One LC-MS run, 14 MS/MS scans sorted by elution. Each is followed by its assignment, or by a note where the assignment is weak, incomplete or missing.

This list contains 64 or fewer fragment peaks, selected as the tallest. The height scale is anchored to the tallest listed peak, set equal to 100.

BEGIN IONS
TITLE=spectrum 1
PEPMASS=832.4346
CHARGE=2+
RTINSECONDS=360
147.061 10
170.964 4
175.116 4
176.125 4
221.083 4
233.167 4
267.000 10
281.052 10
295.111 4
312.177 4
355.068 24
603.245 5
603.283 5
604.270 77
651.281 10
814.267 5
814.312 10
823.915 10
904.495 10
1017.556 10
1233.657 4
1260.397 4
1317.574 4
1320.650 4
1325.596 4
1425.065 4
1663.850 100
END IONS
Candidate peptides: {"GTGKSESITITNDKGR": "90%"}
PTMs: none
Mass error: +0.6 ppm
Assigned peaks: y1 175.116; y8 904.495; y9 1017.556; y11 1233.657; y12 1320.650; parent-NH3²⁺ 823.915; parent 1663.850

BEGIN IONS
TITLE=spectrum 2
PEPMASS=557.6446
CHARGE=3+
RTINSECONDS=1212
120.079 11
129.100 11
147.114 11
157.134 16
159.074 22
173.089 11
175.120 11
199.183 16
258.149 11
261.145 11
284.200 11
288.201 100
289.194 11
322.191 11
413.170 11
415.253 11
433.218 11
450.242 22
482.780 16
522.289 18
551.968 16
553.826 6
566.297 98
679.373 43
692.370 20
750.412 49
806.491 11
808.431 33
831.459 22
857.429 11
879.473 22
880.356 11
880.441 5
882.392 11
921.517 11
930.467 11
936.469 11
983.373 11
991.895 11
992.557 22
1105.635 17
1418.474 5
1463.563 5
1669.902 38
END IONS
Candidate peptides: {"LNHKVTDLALYDIR": "90%"}
PTMs: none
Mass error: -1.9 ppm
Assigned peaks: y1 175.120; y2 288.201; y4 566.297; y5 679.373; y6 750.412; b7 808.431; b8 921.517; b9 992.557; b10 1105.635; b12²⁺ 692.370; parent-NH3³⁺ 551.968

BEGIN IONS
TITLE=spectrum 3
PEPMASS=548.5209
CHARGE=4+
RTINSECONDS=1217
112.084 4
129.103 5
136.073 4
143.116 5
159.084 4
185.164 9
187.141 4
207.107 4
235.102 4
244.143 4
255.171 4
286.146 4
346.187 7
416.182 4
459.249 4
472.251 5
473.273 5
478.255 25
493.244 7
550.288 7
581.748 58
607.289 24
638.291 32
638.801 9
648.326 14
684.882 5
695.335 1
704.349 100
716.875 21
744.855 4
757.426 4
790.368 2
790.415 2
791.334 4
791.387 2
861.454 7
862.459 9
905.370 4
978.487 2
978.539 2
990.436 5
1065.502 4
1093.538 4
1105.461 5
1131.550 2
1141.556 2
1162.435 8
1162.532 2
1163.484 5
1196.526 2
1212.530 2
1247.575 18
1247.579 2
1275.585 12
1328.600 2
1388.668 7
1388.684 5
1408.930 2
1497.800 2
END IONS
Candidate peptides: {"AWHHVC(cam)QADGILVPGGFGNR": "99%"}
PTMs: carbamidomethylation on C6
Mass error: +0.2 ppm
Assigned peaks: y3 346.187; y4 493.244; y6 607.289; y7 704.349; b6 791.334; b8 990.436; b9 1105.461; b10²⁺ 581.748; b11 1275.585; b11²⁺ 638.291; b12 1388.668; a11 1247.579

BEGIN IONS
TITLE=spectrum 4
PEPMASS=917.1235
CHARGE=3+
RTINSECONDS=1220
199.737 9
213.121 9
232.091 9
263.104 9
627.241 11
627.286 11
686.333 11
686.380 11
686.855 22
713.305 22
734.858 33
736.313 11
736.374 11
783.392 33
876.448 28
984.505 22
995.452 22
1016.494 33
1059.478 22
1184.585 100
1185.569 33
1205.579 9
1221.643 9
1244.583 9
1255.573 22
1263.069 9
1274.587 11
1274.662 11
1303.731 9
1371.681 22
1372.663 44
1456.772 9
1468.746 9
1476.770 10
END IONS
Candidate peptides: {"KSAPSSQSGSVPAPPPPPPADIFSESSK": "60%"}
Assigned peaks: y13 1371.681; y13²⁺ 686.333; y14 1468.746; y14²⁺ 734.858; y15²⁺ 783.392; b11 1016.494; b13 1184.585; internal SGS 232.091

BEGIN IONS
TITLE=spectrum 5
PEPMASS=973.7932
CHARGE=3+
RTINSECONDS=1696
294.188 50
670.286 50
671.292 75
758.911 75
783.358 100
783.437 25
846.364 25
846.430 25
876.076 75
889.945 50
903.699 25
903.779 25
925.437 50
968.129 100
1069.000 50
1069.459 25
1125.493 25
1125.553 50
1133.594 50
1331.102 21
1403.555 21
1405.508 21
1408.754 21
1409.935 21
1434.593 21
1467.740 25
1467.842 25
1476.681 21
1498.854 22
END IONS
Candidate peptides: {"STAGDTHLGGEDFDNRLVNHFVNEFK": "60%"}
Assigned peaks: y2 294.188; y9 1133.594; y12²⁺ 758.911; y14²⁺ 889.945; y19²⁺ 1125.553; b7 670.286; b8 783.358; b14 1403.555; b20²⁺ 1069.000; parent-NH3³⁺ 968.129

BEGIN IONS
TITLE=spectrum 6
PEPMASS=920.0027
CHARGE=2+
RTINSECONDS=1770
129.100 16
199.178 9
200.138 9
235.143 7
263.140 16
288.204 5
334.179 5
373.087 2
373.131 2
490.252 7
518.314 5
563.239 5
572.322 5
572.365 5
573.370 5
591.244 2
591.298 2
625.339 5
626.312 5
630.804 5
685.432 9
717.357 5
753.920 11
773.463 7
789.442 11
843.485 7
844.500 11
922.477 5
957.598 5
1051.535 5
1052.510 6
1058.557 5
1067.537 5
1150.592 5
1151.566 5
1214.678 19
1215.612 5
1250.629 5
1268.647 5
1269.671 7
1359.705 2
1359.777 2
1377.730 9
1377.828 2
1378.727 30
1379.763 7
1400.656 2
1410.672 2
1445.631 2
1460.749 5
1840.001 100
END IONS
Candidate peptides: {"YVAKYEELASLGNLIR": "90%"}
PTMs: none
Mass error: -1.6 ppm
Assigned peaks: y2 288.204; y6 685.432; y11 1214.678; y12 1377.730; b2 263.140; b3 334.179; b5 625.339; b9 1067.537; y12-H2O 1359.705; b11-NH3 1250.629; a2 235.143

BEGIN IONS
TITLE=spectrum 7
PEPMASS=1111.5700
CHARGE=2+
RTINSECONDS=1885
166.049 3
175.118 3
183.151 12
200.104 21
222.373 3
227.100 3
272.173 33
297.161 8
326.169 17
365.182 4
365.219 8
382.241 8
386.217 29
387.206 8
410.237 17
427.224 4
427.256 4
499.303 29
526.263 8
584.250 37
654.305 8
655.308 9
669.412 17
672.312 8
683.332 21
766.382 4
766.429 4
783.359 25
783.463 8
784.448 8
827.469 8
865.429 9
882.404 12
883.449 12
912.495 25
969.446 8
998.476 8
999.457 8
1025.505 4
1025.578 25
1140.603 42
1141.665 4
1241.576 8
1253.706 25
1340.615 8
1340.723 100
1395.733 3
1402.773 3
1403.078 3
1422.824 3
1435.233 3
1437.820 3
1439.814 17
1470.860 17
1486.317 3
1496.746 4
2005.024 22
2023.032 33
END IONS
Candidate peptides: {"AQPIDEEVSLDIENGIINPR": "99%"}
PTMs: none
Mass error: +1.3 ppm
Assigned peaks: y1 175.118; y2 272.173; y3 386.217; y4 499.303; y6 669.412; y7 783.463; y8 912.495; y9 1025.578; y10 1140.603; y11 1253.706; y12 1340.723; y13 1439.814; y18 2023.032; b2 200.104; b3 297.161; b4 410.237; b6 654.305; b7 783.359; b8 882.404; b9 969.446; y7-NH3 766.429; y18-H2O 2005.024; internal PIDEEV 683.332

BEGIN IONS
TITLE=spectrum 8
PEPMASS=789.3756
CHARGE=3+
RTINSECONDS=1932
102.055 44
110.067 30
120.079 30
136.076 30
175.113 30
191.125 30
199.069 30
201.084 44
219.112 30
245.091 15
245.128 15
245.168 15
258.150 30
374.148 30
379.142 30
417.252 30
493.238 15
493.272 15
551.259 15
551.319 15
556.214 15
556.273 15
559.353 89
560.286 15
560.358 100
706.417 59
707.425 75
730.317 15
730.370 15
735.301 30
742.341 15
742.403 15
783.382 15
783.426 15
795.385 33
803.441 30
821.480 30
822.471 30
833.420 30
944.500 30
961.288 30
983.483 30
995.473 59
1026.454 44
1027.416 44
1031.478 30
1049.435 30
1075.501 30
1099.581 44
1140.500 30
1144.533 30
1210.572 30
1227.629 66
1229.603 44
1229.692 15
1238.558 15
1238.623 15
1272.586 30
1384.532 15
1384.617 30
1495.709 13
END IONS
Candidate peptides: {"AFC(cam)EKFNEIEDYNFGTLLR": "90%"}
PTMs: carbamidomethylation on C3
Mass error: +0.0 ppm
Assigned peaks: y5 559.353; y6 706.417; b2 219.112; b3 379.142; y7-NH3 803.441; y10-NH3 1210.572; imm E 102.055; imm F 120.079; imm Y 136.076

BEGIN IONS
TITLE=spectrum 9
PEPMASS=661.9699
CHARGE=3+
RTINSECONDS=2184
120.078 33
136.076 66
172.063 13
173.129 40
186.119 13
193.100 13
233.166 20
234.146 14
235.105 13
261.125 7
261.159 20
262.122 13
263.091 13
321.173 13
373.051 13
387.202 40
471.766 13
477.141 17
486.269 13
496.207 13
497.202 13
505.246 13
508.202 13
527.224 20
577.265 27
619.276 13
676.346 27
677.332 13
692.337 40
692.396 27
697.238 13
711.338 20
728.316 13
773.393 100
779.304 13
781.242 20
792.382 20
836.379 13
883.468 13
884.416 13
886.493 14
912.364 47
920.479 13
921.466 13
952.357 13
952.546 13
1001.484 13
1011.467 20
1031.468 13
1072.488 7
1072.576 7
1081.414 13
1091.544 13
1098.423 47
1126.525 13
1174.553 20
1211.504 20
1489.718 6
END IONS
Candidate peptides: {"FDWSFNDADLPVDTWR": "90%"}
PTMs: none
Mass error: +4.0 ppm
Assigned peaks: y4 577.265; y5 676.346; y6 773.393; y6²⁺ 387.202; y7 886.493; b7 912.364; b9 1098.423; b10 1211.504; b6-H2O 779.304; a2 235.105

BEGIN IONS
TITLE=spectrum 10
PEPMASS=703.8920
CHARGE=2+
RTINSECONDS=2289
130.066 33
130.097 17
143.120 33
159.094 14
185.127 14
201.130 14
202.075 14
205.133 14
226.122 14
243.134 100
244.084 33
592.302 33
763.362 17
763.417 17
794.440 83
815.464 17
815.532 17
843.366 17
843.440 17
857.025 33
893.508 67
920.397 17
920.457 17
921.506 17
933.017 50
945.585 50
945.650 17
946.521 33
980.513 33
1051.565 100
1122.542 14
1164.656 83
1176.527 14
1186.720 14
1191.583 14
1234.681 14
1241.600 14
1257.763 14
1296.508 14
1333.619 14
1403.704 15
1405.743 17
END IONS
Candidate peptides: {"IELASVIEYLEK": "90%"}
PTMs: none
Mass error: -0.7 ppm
Assigned peaks: y6 794.440; y7 893.508; y8 980.513; y9 1051.565; y10 1164.656; b2 243.134

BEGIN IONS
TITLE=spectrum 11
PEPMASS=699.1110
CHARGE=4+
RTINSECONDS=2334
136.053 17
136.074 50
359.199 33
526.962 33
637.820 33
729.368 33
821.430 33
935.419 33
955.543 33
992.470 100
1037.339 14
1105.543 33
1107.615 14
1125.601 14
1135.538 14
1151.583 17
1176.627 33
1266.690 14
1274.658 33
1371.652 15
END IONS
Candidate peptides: {"TVESVNVIISTYVDPALGDAQVYPDK": "60%"}
Assigned peaks: y3 359.199; y9 992.470; y10 1105.543; b7 729.368; b9 955.543; y13-NH3 1371.652; b11-H2O 1125.601; imm Y 136.074

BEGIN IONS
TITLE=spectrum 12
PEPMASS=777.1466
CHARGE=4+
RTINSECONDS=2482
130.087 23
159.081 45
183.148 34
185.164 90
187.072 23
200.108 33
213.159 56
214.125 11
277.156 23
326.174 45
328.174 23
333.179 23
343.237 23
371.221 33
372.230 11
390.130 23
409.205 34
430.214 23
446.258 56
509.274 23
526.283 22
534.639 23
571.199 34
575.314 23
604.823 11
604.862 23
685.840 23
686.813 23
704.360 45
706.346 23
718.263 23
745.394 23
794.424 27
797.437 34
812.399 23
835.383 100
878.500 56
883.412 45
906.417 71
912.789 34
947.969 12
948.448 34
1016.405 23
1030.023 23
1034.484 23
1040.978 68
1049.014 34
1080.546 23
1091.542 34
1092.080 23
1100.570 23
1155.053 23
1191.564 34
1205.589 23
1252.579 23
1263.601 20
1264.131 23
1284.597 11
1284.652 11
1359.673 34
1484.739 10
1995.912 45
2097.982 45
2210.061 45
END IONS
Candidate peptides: {"VLGTPIDTVITTEDRELFAQAMEEIGEK": "99%"}
PTMs: none
Mass error: -0.5 ppm
Assigned peaks: y3 333.179; y4 446.258; y5 575.314; y7 835.383; y8 906.417; y9 1034.484; y11 1252.579; y15²⁺ 883.412; y17 1995.912; y19 2210.061; y20²⁺ 1155.053; y21²⁺ 1205.589; b2 213.159; b8 797.437; b20²⁺ 1100.570; y1-NH3 130.087; y24-NH3²⁺ 1359.673; b9-H2O 878.500; b20-NH3²⁺ 1092.080; a2 185.164; internal GE 187.072; internal MEE 390.130; internal PIDTV 526.283

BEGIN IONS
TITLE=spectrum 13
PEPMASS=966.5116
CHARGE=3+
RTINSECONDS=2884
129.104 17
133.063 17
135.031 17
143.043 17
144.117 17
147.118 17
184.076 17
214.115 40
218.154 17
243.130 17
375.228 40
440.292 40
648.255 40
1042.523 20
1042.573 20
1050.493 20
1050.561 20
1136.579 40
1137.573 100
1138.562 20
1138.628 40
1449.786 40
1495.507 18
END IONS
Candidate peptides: {"NVLIFDLGGGTFDVSLLSIEDGIFEVK": "60%"}
Assigned peaks: y3 375.228; y10 1136.579; y13 1449.786; b2 214.115; b4 440.292; y1-H2O 129.104

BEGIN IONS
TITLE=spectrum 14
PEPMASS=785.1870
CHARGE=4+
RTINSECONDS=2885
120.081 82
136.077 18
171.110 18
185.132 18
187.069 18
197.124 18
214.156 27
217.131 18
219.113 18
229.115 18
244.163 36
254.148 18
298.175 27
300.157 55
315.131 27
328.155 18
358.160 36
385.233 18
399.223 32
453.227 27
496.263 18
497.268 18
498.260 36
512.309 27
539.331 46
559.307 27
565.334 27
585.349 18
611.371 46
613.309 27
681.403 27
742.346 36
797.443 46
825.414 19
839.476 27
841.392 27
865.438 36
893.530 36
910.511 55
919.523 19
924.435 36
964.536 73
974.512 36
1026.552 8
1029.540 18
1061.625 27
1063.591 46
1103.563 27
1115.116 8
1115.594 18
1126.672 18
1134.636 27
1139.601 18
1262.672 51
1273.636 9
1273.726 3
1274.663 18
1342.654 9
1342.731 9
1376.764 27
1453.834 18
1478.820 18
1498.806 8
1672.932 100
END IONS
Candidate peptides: {"IADLVVDAIDAQQLPSLIQAVVAGLQDHPK": "90%"}
PTMs: none
Mass error: +1.8 ppm
Assigned peaks: y2 244.163; y8 865.438; y9 964.536; y10 1063.591; y11 1134.636; y12 1262.672; y16 1672.932; y17²⁺ 893.530; b2 185.132; b3 300.157; b5 512.309; b6 611.371; b8 797.443; b9 910.511; y11-NH3²⁺ 559.307; internal LPS 298.175; internal DAQ 315.131; internal ADLV 399.223

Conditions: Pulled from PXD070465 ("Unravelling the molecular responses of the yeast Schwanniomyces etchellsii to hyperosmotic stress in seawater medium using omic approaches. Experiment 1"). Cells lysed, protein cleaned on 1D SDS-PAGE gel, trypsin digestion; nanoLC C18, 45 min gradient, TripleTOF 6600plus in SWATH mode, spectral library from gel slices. Digestion: trypsin. The measurements were made on TripleTOF 6600+.